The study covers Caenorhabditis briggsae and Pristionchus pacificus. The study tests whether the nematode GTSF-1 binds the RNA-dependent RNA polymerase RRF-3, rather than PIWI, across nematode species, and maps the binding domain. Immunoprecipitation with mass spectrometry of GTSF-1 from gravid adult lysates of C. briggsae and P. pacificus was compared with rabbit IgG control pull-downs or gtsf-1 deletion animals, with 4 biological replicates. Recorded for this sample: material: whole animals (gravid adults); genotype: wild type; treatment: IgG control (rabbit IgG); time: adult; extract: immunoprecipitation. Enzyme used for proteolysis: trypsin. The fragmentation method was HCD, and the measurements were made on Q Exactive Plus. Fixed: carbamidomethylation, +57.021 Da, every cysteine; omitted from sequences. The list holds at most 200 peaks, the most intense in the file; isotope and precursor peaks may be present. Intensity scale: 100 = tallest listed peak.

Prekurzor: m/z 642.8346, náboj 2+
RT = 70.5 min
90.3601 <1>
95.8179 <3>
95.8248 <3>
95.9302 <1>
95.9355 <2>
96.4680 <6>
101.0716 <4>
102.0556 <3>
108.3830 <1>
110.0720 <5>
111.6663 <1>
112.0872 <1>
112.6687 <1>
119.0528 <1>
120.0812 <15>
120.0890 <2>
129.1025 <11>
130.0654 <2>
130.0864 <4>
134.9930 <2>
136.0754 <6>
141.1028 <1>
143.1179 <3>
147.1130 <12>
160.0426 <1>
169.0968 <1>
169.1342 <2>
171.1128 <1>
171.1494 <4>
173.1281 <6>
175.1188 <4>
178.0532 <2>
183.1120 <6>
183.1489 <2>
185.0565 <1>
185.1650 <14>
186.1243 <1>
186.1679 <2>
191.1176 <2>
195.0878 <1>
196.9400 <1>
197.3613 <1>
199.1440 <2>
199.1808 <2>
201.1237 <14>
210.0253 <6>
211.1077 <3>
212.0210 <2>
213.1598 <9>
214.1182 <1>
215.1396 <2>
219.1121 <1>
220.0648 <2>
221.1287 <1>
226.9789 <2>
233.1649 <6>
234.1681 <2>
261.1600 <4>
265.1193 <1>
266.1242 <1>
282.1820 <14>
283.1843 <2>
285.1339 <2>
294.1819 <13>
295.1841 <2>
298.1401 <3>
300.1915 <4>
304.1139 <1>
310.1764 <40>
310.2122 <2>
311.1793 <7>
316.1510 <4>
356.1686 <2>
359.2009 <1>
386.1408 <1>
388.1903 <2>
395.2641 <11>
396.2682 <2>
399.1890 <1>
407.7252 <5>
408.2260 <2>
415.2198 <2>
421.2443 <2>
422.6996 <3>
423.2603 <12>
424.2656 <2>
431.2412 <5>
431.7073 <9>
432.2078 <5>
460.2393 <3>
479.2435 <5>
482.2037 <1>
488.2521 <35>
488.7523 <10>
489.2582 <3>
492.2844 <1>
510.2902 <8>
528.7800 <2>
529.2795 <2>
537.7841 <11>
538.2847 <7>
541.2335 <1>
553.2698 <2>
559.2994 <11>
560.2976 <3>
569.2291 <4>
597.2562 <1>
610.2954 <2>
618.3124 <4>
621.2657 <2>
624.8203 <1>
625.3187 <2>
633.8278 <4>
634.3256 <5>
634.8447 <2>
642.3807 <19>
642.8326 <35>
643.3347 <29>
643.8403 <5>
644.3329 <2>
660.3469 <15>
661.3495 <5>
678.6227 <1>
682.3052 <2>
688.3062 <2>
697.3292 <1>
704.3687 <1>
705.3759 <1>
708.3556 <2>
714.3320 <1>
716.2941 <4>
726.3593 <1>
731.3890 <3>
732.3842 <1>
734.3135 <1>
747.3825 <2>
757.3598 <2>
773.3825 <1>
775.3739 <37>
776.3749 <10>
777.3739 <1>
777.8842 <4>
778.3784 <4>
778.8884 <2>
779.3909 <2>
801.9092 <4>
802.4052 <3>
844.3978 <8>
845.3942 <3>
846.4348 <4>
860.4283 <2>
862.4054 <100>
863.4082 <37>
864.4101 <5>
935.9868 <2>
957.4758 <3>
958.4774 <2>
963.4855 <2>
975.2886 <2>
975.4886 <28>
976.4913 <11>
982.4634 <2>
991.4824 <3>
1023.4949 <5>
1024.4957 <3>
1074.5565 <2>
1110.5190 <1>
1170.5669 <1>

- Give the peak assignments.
  - 147.1130: y1
- 294.1819: y2
- 431.2412: y3
- 559.2994: y5
- 660.3469: y6
- 775.3739: y7
- 388.1903: y7^2
- 862.4054: y8
- 431.7073: y8^2
- 975.4886: y9
- 1074.5565: y10
- 537.7841: y10^2
- 211.1077: b2
- 310.1764: b3
- 423.2603: b4
- 510.2902: b5
- 625.3187: b6
- 991.4824: b10
- 129.1025: y1-H2O
- 130.0864: y1-NH3
- 757.3598: y7-H2O
- 844.3978: y8-H2O
- 422.6996: y8-H2O^2
- 957.4758: y9-H2O
- 479.2435: y9-H2O^2
- 528.7800: y10-H2O^2
- 492.2844: b5-H2O
- 708.3556: b7-H2O
- 183.1120: a2
- 282.1820: a3
- 395.2641: a4
- 963.4855: a10
- 633.8278: precursor-H2O^2
- 634.3256: precursor-NH3^2
- 642.8326: precursor^2
- 171.1494: int VV-CO
- 173.1281: int LS-CO
- 185.1650: int VL-CO
- 195.0878: int GH
- 199.1440: int VV
- 201.1237: int LS
- 213.1598: int VL
- 266.1242: int AGH
- 285.1339: int HF
- 298.1401: int LSD-H2O
- 300.1915: int VLS
- 304.1139: int SDT
- 316.1510: int LSD
- 415.2198: int VLSD
- 101.0716: imm(Q)
- 110.0720: imm(H)
- 120.0812: imm(F)
- 186.1679: int VL-CO 13C
- 283.1843: a3 13C
- 295.1841: y2 13C
- 311.1793: b3 13C
- 396.2682: a4 13C
- 424.2656: b4 13C
- 432.2078: y8^2 13C
- 529.2795: y10-H2O^2 13C
- 538.2847: y10^2 13C
- 560.2976: y5 13C
- 643.3347: precursor^2 13C
- 643.8403: precursor^2 13C2
- 661.3495: y6 13C
- 776.3749: y7 13C
- 777.3739: y7 13C2
- 845.3942: y8-H2O 13C
- 863.4082: y8 13C
- 864.4101: y8 13C2
- 958.4774: y9-H2O 13C
- 976.4913: y9 13C

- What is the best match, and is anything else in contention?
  {"(pyro)-QVVLSDTAGHFK": "99%"}

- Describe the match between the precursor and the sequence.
  Calculation gives m/z 642.8328, hence an error of +2.8 ppm.